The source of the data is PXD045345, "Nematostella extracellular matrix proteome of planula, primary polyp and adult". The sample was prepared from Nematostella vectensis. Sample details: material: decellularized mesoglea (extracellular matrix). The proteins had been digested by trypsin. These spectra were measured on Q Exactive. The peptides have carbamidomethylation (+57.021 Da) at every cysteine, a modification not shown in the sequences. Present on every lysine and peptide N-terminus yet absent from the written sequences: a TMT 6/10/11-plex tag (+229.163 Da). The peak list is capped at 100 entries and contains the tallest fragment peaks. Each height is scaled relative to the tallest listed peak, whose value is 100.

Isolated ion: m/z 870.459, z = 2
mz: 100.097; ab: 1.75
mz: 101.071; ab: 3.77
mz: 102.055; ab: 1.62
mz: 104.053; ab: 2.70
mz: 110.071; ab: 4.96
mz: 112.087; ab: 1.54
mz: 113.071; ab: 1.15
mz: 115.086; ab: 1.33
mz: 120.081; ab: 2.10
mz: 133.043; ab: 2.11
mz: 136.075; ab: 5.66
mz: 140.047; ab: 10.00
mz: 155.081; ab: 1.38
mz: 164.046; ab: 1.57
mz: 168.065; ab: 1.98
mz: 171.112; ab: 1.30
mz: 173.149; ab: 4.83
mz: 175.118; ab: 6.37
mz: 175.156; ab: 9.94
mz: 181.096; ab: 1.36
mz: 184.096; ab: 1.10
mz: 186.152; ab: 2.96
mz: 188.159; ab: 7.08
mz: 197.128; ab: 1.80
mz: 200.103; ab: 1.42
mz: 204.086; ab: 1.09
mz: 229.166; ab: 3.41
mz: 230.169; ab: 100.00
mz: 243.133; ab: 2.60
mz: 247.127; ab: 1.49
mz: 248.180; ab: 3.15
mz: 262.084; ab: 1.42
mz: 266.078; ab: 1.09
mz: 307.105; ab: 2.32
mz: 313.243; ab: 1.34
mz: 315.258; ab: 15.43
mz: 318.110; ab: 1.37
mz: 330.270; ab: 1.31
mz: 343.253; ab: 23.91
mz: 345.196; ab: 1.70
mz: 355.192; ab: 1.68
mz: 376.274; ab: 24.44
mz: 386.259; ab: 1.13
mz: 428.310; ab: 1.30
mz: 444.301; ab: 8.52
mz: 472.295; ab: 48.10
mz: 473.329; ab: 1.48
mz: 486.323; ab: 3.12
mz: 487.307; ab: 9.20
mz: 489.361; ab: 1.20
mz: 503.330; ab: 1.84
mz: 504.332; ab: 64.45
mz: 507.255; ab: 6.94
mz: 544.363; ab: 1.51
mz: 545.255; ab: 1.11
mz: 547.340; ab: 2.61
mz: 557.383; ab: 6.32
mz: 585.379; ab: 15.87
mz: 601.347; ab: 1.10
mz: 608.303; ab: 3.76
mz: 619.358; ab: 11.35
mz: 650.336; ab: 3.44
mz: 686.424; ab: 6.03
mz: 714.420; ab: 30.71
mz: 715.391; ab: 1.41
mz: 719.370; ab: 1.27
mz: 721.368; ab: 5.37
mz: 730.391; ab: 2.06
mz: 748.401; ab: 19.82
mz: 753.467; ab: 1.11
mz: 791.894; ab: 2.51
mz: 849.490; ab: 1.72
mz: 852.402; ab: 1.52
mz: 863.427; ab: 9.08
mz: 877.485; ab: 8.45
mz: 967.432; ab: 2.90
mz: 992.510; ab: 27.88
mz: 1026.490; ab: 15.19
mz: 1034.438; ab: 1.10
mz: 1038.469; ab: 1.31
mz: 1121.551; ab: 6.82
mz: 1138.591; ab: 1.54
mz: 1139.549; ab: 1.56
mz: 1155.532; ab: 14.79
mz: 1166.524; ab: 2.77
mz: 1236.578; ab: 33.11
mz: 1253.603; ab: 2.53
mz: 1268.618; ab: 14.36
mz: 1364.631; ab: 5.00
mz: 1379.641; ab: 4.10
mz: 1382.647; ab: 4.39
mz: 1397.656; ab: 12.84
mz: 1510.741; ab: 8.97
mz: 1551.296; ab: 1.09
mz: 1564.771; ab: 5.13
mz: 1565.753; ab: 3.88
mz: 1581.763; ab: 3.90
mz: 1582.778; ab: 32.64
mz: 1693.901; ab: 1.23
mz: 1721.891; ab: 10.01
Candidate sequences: {"LEIEYDEDQK": "99%"}
PTMs: only the fixed ones | Elemental formula: C71[13C]8H124N14[15N]2O27 | Calculated mass: 1738.9031 Da | Intensity explained: 72% | Bond coverage: 9 of 9 | Order not fixed by the main ion series: none
Peaks accounted for: {"imm Q": 101.071, "imm E": 102.055, "imm Y": 136.075, "cleaved tag": 230.169, "EI internal": 243.133, "a1": 315.258, "b1": 343.253, "y1": 376.274, "a2": 444.301, "b2": 472.295, "y2-H2O": 486.323, "y2-NH3": 487.307, "y2": 504.332, "a3": 557.383, "b3": 585.379, "y3-H2O": 601.347, "y3": 619.358, "a4": 686.424, "b4": 714.420, "y4-H2O": 730.391, "y4": 748.401, "a5": 849.490, "y5": 863.427, "b5": 877.485, "b6": 992.510, "y6": 1026.490, "b7": 1121.551, "y7": 1155.532, "b8": 1236.578, "y8": 1268.618, "b9": 1364.631, "y9-H2O": 1379.641, "y9": 1397.656}